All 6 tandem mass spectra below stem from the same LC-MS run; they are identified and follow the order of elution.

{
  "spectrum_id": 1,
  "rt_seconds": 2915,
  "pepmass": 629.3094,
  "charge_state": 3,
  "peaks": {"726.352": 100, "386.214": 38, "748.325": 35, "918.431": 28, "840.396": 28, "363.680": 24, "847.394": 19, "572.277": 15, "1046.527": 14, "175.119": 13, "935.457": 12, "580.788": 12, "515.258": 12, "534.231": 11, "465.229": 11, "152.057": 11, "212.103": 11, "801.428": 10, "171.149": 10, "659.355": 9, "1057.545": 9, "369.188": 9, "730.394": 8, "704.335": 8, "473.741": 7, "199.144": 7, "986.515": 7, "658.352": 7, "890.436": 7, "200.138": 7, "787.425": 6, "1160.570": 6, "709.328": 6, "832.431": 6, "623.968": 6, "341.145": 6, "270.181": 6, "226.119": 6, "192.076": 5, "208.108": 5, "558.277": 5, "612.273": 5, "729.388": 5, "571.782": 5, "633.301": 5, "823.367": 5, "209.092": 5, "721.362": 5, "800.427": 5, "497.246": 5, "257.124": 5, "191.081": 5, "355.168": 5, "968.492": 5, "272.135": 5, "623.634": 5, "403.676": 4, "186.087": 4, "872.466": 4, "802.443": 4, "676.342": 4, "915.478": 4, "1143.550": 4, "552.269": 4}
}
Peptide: VDDRFDVAKNPNEPNR (confidence 99%)
Precursor mass error: -0.8 ppm
Share of listed intensity explained: 68%
Bonds covered: 9 of 15
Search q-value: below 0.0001
Order not shown by the fragments: V1-F5, P11-N12, P14-N15
Marked peaks: 175.119 y1, 200.138 int. AK, 212.103 int. NP, 272.135 y2-NH3, 341.145 int. PNE, 355.168 y6-NH3^2, 363.680 y6^2, 369.188 y3-NH3, 386.214 y3, 497.246 y4-H2O, 515.258 y4, 534.231 int. DDRF, 571.782 b10-H2O^2, 572.277 b10-NH3^2, 580.788 b10^2, 612.273 y5-NH3, 623.634 prec-NH3^3, 623.968 prec-NH3^3 13C, 633.301 b5, 709.328 y6-NH3, 726.352 y6, 748.325 b6, 823.367 y7-NH3, 840.396 y7, 847.394 b7, 890.436 a8, 918.431 b8, 968.492 y8, 1046.527 b9, 1143.550 b10-NH3, 1160.570 b10
Likely also present: VVANAAAPIEGSR (2+, m/z 627.84): 199.144 b2, 270.181 b3, 658.352 y6, 729.388 y7, 800.427 y8

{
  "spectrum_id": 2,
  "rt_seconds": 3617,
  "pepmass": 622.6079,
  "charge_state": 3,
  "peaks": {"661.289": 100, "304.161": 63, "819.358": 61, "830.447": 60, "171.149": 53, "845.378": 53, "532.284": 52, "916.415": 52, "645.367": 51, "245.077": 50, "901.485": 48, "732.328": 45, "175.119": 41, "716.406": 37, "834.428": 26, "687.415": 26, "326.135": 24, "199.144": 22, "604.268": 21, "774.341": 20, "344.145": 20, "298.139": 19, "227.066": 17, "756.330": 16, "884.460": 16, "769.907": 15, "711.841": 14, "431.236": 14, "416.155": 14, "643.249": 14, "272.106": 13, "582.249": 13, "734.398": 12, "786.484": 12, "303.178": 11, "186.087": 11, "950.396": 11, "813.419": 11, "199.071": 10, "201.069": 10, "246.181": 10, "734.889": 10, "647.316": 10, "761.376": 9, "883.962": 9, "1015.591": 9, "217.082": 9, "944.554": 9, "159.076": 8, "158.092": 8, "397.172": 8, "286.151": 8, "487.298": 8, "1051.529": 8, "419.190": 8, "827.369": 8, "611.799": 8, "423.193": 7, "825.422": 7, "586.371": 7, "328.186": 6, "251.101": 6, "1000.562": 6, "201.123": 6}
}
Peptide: DYHGSTLAAMSAGGQDER (confidence 99%)
Precursor mass error: +0.5 ppm
Share of listed intensity explained: 42%
Bonds covered: 11 of 17
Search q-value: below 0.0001
Order not shown by the fragments: D1-H3, G4-L7, G14-Q15
Marked peaks: 158.092 y1-NH3, 159.076 int. SA, 175.119 y1, 186.087 int. GQ, 251.101 a2, 286.151 y2-H2O, 304.161 y2, 416.155 b3, 419.190 y3, 423.193 b8^2, 604.268 y5, 643.249 b6-H2O, 661.289 y6, 732.328 y7, 756.330 b7-H2O, 774.341 b7, 819.358 y8, 827.369 b8-H2O, 845.378 b8, 916.415 b9, 950.396 y9
Likely also present: EDVANALTQQR (2+, m/z 622.82): 245.077 b2, 303.178 y2, 344.145 b3, 431.236 y3, 532.284 y4, 645.367 y5, 716.406 y6, 830.447 y7, 901.485 y8

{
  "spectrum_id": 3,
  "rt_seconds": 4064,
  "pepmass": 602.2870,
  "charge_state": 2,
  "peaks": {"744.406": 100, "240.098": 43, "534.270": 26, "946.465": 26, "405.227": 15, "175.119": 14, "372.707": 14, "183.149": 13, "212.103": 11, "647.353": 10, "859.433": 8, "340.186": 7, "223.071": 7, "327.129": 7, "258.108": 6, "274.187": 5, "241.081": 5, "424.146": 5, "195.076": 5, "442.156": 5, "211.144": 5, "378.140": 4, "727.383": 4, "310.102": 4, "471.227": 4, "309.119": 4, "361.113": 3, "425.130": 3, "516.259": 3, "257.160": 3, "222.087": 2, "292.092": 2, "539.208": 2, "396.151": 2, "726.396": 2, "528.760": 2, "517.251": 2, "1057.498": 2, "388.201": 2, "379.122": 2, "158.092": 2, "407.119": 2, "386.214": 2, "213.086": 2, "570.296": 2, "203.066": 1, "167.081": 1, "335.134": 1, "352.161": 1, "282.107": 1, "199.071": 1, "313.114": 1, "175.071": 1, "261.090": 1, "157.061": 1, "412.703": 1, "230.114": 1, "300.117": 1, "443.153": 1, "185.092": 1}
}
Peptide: EQSDPIEMVR (confidence 99%)
Precursor mass error: -0.6 ppm
Share of listed intensity explained: 84%
Bonds covered: 8 of 9
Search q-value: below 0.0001
Order not shown by the fragments: E1-Q2
Marked peaks: 158.092 y1-NH3, 175.071 int. SD-CO, 175.119 y1, 183.149 int. PI-CO, 185.092 int. DP-CO, 203.066 int. SD, 211.144 int. PI, 213.086 int. DP, 230.114 a2, 240.098 b2-H2O, 241.081 b2-NH3, 257.160 y2-NH3, 258.108 b2, 261.090 int. EM, 274.187 y2, 282.107 int. SDP-H2O, 300.117 int. SDP, 327.129 b3-H2O, 340.186 int. PIE, 372.707 y6^2, 388.201 y3-NH3, 405.227 y3, 442.156 b4-H2O, 471.227 int. PIEM, 516.259 y4-H2O, 528.760 y9-H2O^2, 534.270 y4, 539.208 b5-H2O, 570.296 int. PIEMV, 647.353 y5, 726.396 y6-H2O, 727.383 y6-NH3, 744.406 y6, 859.433 y7, 946.465 y8, 1057.498 y9-NH3

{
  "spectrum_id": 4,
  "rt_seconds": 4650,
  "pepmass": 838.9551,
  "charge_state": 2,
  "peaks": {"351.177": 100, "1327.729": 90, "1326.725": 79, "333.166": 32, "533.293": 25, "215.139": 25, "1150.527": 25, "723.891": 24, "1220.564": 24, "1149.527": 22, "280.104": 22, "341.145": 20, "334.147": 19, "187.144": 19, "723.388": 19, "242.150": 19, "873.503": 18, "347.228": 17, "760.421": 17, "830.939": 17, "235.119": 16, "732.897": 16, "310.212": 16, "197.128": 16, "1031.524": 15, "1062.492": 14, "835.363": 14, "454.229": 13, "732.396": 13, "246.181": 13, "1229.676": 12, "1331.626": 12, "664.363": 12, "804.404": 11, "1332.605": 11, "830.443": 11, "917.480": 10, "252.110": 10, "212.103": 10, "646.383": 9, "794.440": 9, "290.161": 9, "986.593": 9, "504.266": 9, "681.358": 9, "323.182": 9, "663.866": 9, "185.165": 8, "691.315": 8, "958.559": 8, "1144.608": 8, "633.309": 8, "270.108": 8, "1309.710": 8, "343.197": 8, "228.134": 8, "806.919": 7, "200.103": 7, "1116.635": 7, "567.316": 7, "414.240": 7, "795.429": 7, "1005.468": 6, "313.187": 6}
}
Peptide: VNHPNEILNIGETVK (confidence 99%)
Precursor mass error: +3.8 ppm
Share of listed intensity explained: 67%
Bonds covered: 10 of 14
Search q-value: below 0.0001
Order not shown by the fragments: V1-N2, N5-E6, G11-E12, V14-K15
Marked peaks: 212.103 int. PN, 228.134 int. LN, 235.119 int. HP, 246.181 y2, 252.110 int. NH, 323.182 a3, 333.166 b3-H2O, 334.147 b3-NH3, 341.145 int. PNE, 347.228 y3, 351.177 b3, 454.229 int. PNEI, 533.293 y5, 567.316 int. PNEIL, 646.383 y6, 663.866 y12^2, 664.363 y12^2 13C, 681.358 int. PNEILN, 691.315 b6, 723.388 y13-H2O^2, 723.891 y13-H2O^2 13C, 732.396 y13^2, 732.897 y13^2 13C, 760.421 y7, 804.404 b7, 830.443 prec-NH3^2, 830.939 prec-NH3^2 13C, 873.503 y8, 917.480 b8, 986.593 y9, 1031.524 b9, 1144.608 b10, 1229.676 y11, 1309.710 y12-NH3, 1326.725 y12, 1327.729 y12 13C
Likely also present: ITIQASGGLSDEDIEK (2+, m/z 838.42): 215.139 b2, 504.266 y4, 633.309 y5, 835.363 y7, 1005.468 y9, 1062.492 y10, 1149.527 y11, 1220.564 y12

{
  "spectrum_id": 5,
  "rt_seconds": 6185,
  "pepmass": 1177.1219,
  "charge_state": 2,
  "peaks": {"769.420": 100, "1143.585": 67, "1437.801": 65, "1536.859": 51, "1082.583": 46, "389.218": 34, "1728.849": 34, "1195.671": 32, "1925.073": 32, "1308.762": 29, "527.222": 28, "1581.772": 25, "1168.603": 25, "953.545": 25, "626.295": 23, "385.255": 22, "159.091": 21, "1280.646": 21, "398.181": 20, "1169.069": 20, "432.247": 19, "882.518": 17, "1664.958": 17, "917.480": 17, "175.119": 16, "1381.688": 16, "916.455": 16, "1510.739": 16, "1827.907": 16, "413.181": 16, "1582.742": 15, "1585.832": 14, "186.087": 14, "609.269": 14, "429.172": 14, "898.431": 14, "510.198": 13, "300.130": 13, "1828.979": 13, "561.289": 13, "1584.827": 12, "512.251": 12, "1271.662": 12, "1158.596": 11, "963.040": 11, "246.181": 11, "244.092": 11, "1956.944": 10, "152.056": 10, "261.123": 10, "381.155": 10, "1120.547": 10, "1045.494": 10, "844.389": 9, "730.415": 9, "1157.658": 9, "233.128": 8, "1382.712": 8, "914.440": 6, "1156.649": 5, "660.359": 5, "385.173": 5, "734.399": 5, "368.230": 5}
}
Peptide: ANNEPYKVELIEAIPGTEPIR (confidence 99%)
Precursor mass error: -1.4 ppm
Share of listed intensity explained: 53%
Bonds covered: 13 of 20
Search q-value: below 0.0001
Order not shown by the fragments: A1-N2, P5-Y6, A13-I14, P15-E18, P19-I20
Marked peaks: 175.119 y1, 186.087 b2, 233.128 int. PY-CO, 244.092 int. NE, 261.123 int. PY, 300.130 b3, 368.230 y3-NH3, 385.173 int. PGTE, 385.255 y3, 389.218 int. PYK, 429.172 b4, 730.415 int. PYKVEL, 769.420 y7, 916.455 b8, 953.545 y9, 963.040 y17^2, 1045.494 b9, 1082.583 y10, 1168.603 prec-NH3^2, 1195.671 y11, 1271.662 b11, 1308.762 y12, 1437.801 y13, 1536.859 y14, 1584.827 b14, 1585.832 b14 13C, 1664.958 y15, 1925.073 y17

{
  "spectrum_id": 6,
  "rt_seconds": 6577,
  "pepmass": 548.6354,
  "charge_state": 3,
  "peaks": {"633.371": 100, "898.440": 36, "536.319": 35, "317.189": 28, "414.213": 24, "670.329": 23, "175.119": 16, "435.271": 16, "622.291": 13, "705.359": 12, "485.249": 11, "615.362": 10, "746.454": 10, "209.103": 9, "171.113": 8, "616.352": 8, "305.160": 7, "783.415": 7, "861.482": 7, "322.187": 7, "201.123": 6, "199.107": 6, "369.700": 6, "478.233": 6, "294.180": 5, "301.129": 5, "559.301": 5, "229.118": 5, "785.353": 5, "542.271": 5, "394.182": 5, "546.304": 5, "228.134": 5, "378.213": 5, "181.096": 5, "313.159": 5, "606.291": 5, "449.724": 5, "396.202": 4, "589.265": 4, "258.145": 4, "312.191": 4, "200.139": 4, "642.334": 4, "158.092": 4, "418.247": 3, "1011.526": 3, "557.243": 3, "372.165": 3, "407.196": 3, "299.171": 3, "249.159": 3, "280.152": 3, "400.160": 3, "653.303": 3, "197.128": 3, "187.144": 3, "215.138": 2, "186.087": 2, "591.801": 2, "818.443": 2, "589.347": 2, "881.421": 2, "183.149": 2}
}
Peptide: LYHAGQLDLPTLFR (confidence 99%)
Precursor mass error: +0.8 ppm
Share of listed intensity explained: 80%
Bonds covered: 11 of 13
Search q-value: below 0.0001
Order not shown by the fragments: L1-H3
Marked peaks: 158.092 y1-NH3, 171.113 int. PT-CO, 175.119 y1, 181.096 int. PT-H2O, 186.087 int. GQ, 187.144 int. TL-CO, 197.128 int. TL-H2O, 199.107 int. PT, 201.123 int. LD-CO, 209.103 int. HA, 215.138 int. TL, 229.118 int. LD, 249.159 a2, 294.180 int. LPT-H2O, 299.171 int. GQL, 301.129 int. YH, 305.160 y2-NH3, 312.191 int. LPT, 317.189 y5^2, 322.187 y2, 372.165 int. YHA, 394.182 int. HAGQ, 396.202 b3-H2O, 414.213 b3, 418.247 y3-NH3, 435.271 y3, 449.724 b8^2, 485.249 b4, 536.319 y4, 542.271 b5, 615.362 y5-H2O, 633.371 y5, 642.334 a6, 653.303 b6-NH3, 670.329 b6, 746.454 y6, 783.415 b7, 861.482 y7, 881.421 b8-NH3, 898.440 b8, 1011.526 b9
Likely also present: ADVQGSAEAIVQAMEK (3+, m/z 549.61): 407.196 y3, 478.233 y4, 606.291 y5, 705.359 y6, 818.443 y7

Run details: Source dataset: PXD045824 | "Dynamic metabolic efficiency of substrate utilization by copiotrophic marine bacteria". Organisms in this study: Alteromonas macleodii and Ruegeria pomeroyi DSS-3. Experimental condition: strain: DSS-3; material: cells; medium: glucose + acetate. The protein sample was treated with trypsin for digestion. Acquisition instrument: Orbitrap Fusion.